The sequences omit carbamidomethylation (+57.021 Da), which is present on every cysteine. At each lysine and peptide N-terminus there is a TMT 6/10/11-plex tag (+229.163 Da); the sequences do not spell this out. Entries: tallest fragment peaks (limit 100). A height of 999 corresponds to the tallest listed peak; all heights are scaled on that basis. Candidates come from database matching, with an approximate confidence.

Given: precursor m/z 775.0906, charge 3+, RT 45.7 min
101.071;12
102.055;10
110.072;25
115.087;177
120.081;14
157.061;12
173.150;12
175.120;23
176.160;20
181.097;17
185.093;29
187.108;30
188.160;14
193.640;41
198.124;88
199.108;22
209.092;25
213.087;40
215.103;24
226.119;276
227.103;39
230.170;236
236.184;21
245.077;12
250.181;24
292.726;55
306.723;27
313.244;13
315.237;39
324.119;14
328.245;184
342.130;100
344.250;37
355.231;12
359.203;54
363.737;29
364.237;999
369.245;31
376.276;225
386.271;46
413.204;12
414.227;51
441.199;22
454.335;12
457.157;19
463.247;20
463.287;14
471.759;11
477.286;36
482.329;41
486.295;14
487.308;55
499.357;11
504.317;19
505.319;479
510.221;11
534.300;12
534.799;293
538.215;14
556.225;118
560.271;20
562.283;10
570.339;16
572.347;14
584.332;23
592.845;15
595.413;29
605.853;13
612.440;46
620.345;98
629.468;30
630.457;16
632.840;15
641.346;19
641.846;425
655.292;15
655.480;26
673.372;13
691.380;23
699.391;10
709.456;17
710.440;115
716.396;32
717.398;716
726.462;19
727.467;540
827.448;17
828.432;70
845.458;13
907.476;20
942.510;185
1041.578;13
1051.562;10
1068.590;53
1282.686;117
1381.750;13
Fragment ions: 101.071 is Imm-Q, 102.055 is Imm-E, 185.093 is int(DP-CO), 187.108 is int(DV-CO), 193.640 is b1 2+, 198.124 is int(PQ-CO), 199.108 is int(PE-CO), 209.092 is int(PE-H2O), 213.087 is int(DP), 215.103 is int(DV), 226.119 is int(PQ), 227.103 is int(PE), 230.170 is cleaved tag, 245.077 is int(ED), 250.181 is b2 2+, 306.723 is b3 2+, 324.119 is int(DPE-H2O), 342.130 is int(DPE), 355.231 is b4-H2O 2+, 359.203 is y4 2+, 364.237 is b4 2+, 376.276 is y1, 386.271 is b1, 414.227 is y5-H2O 2+, 441.199 is int(PEDV), 457.157 is int(DPED), 463.247 is y6-NH3 2+, 471.759 is y6 2+, 477.286 is b6 2+, 482.329 is b2-NH3, 487.308 is y2-H2O, 499.357 is b2, 505.319 is y2, 534.799 is b7 2+, 556.225 is int(PEDVD), 584.332 is b8 2+, 595.413 is b3-NH3, 612.440 is b3, 620.345 is y3, 632.840 is b9-H2O 2+, 641.846 is b9 2+, 655.292 is int(PEDVDV), 691.380 is b10 2+, 699.391 is y4-H2O, 709.456 is b4-H2O, 710.440 is b4-NH3, 717.398 is y4, 727.467 is b4, 827.448 is y5-H2O, 828.432 is y5-NH3, 845.458 is y5, 942.510 is y6, 1041.578 is y7, 1051.562 is b7-NH3, 1068.590 is b7, 1282.686 is b9, 1381.750 is b10
Putative peptide: RLLDPEDVDVPQPDEK
How sure: high
Not ruled out: none close
PTMs: only the fixed ones
Monoisotopic mass: 2322.2473 Da
Intensity explained: 85%
Backbone bonds with an ion: 14 of 15
Organism: Mus musculus
Precursor neutral mass: 2322.250 Da
Order not shown by the fragments: P5-E6

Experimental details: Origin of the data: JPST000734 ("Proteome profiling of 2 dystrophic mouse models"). Source organism: Mus musculus. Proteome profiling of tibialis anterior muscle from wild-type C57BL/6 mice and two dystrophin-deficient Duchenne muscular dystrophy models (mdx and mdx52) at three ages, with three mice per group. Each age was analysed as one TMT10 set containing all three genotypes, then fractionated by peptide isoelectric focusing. The sample: strain: C57BL/6 background; material: tibialis anterior muscle; health: mixed: healthy and Duchenne muscular dystrophy models; multiplexed genotypes: wild type, mdx, mdx52 (3 mice each); fraction: IEF fraction 18. Proteins were proteolysed with trypsin. Spectra were acquired by HCD fragmentation; the instrument was Q Exactive.